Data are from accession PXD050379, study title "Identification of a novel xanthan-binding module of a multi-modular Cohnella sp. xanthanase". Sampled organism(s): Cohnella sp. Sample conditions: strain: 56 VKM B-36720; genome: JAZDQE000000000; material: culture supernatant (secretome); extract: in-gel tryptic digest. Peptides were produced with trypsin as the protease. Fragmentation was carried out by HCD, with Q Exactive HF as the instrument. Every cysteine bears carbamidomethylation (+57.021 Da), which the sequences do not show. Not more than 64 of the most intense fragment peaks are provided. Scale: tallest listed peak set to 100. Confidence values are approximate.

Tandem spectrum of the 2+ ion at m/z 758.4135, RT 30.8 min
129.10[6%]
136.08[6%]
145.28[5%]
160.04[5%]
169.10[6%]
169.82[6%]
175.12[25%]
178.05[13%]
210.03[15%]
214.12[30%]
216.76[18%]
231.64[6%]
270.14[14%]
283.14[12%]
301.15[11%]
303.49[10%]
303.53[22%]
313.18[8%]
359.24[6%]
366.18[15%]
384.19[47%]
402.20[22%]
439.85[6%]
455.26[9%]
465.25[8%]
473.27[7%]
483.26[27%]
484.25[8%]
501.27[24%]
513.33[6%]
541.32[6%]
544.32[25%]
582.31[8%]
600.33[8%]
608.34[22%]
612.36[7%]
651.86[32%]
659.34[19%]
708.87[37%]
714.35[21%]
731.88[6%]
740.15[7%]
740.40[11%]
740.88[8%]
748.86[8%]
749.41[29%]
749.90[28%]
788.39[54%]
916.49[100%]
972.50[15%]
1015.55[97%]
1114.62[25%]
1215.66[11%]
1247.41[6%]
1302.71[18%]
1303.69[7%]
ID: VNSTVVKEDNAAIR (0.99)
Mods: none
Chemical formula: C63H110N20O23
Calculated mass: 1514.8053 Da
Precursor mass error: +4.7 ppm
Matched intensity: 72%
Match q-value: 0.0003
From protein: Large ribosomal subunit protein uL30 (rpmD, A0ABT6T9A9)
Precursor neutral mass: 1514.812 Da
Residues whose order the peaks leave open: N10-A11, A12-I13
Fragment matches: 175.12 [y1]; 214.12 [b2]; 283.14 [b3-18]; 301.15 [b3]; 359.24 [y3]; 384.19 [b4-18]; 402.20 [b4]; 473.27 [a5]; 483.26 [b5-18]; 501.27 [b5]; 544.32 [y5]; 600.33 [b6]; 608.34 [y11(2+)]; 651.86 [y12(2+)]; 659.34 [y6]; 708.87 [y13(2+)]; 749.41 [p-18(2+)]; 749.90 [p-17(2+)]; 788.39 [y7]; 916.49 [y8]; 972.50 [b9]; 1015.55 [y9]; 1114.62 [y10]; 1215.66 [y11]; 1302.71 [y12]